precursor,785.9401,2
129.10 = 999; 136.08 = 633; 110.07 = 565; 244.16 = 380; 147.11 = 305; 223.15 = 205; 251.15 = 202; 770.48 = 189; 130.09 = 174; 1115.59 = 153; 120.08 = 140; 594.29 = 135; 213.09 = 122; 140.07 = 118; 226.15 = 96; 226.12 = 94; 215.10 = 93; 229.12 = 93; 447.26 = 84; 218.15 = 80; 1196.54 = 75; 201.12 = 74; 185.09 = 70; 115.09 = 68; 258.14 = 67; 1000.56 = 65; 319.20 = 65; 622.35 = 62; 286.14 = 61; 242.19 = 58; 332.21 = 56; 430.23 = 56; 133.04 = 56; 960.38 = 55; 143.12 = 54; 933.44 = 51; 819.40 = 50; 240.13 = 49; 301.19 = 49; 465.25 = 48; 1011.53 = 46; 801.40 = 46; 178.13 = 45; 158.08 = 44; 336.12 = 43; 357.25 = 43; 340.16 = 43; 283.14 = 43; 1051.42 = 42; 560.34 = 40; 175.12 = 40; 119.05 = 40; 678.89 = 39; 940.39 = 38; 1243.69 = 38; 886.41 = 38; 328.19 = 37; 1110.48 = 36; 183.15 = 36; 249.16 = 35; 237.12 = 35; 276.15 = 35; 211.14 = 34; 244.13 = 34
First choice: VDIKDTEPLIQTAK 0.99
Modified residues: none | Calculated mass: 1569.8614 Da | Precursor error: +2.7 ppm | Source protein: T-complex protein 1 subunit epsilon (CCT5, P48643) | Species: Homo sapiens | Stretches of unproven order: V1-D2, T6-E7, P8-L9
Explained peaks: 129.10 y1-H2O; 130.09 y1-NH3; 147.11 y1; 201.12 y2-NH3; 215.10 b2; 218.15 y2; 301.19 y3-H2O; 319.20 y3; 328.19 b3; 430.23 y4-NH3; 447.26 y4; 560.34 y5; 622.35 y11²⁺; 678.89 y12²⁺; 770.48 y7; 801.40 b7; 1000.56 y9; 1011.53 b9; 1115.59 y10; 1243.69 y11

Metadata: The sample derives from Homo sapiens. The fragmentation method was HCD.